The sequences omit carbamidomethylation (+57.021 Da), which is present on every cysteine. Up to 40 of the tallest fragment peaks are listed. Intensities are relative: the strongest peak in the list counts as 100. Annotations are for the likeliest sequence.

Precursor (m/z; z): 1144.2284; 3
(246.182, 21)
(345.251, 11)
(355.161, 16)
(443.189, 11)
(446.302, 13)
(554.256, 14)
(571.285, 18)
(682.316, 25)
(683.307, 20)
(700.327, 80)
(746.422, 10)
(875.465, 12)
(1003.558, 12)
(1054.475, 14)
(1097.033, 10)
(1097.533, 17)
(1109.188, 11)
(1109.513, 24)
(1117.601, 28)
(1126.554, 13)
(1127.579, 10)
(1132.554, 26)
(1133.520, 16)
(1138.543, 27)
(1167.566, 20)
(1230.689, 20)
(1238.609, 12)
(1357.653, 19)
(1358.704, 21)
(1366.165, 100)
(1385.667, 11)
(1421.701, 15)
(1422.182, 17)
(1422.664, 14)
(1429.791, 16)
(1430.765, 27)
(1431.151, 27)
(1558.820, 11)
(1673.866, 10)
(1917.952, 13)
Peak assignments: 1366.165 -> y23++; 700.327 -> b6; 1117.601 -> y9; 1138.543 -> precursor-NH3+++; 1132.554 -> y19++; 682.316 -> b6-H2O; 246.182 -> y2; 683.307 -> b6-NH3; 1167.566 -> b10; 1230.689 -> y10; 1357.653 -> y23-NH3++; 571.285 -> b5; 1097.533 -> y18++ isotope; 1422.182 -> y24-NH3++; 1429.791 -> y12; 355.161 -> int(PEQ); 1421.701 -> y24-H2O++; 554.256 -> b5-NH3; 1054.475 -> b9; 1917.952 -> y16; 446.302 -> y4; 875.465 -> y7; 1238.609 -> b11; 1003.558 -> y8; 1558.820 -> y13; 1385.667 -> b12; 443.189 -> b4; 345.251 -> y3; 746.422 -> y6; 1673.866 -> y14; 1097.033 -> y18++
Peptide call: VNDNKEPEQIAFQDEDEAQLNKENWTVVK
How sure: 99%
Mods: none | Mass error: +9.0 ppm | Share of listed intensity explained: 80% | Bonds covered: 19 of 28 | From protein: Chromatin assembly factor 1 subunit B (CHAF1B, Q13112) | Location: 95-123 | Protein's organism: Homo sapiens | Observed mass: 3429.663 Da | Stretches of unproven order: V1-N4, P7-Q9, D14-E15, A18-Q19, N24-W25, V28-K29

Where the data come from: Sample origin: Homo sapiens. The sample: material: anti-Flag immunoprecipitate from whole-cell lysate; extract: Flag affinity pull-down, SDS-PAGE gel bands. Protein cleavage by trypsin. The mass spectrometer used was Q Exactive HF, with HCD as the fragmentation method.